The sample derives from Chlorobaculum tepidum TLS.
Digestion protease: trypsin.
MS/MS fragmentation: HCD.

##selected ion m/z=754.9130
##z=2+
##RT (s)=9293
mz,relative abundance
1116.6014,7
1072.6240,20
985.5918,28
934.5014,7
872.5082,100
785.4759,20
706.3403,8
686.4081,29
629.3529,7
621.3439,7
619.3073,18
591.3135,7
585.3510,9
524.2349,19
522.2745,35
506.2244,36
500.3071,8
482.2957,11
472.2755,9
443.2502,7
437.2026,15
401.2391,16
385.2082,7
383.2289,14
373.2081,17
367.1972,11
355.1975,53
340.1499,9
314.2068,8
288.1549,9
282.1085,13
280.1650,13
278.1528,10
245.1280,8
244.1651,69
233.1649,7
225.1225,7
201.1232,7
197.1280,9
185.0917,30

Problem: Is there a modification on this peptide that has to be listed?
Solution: Yes, the peptide bears cyclisation to pyroglutamate on the N-terminus.

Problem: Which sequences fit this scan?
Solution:
1) [Gln->pyro-Glu]-QLDPSISVTLVEPK, 99%

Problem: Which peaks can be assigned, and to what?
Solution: [(185.0917, "int PS"), (197.1280, "a2"), (201.1232, "int SI"), (225.1225, "b2"), (244.1651, "y2"), (288.1549, "int SIS"), (314.2068, "int VTL"), (340.1499, "b3"), (355.1975, "y3-H2O"), (373.2081, "y3"), (385.2082, "int PSIS"), (401.2391, "int ISVT"), (437.2026, "b4"), (443.2502, "int TLVE"), (472.2755, "y4"), (506.2244, "b5-H2O"), (524.2349, "b5"), (619.3073, "b6-H2O"), (686.4081, "y6"), (706.3403, "b7-H2O"), (785.4759, "y7"), (872.5082, "y8"), (985.5918, "y9"), (1072.6240, "y10")]

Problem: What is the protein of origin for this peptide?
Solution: Sulfide dehydrogenase, flavoprotein subunit (fccB-1, Q8KDN1), residues 57 to 70.

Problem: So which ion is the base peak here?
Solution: The peak at m/z 872.5082 comes from y8, that is, the last 8 residues (SVTLVEPK), charge 1+.

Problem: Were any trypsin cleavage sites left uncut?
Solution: Zero missed sites.

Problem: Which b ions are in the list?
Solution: b2, b3, b4 and b5.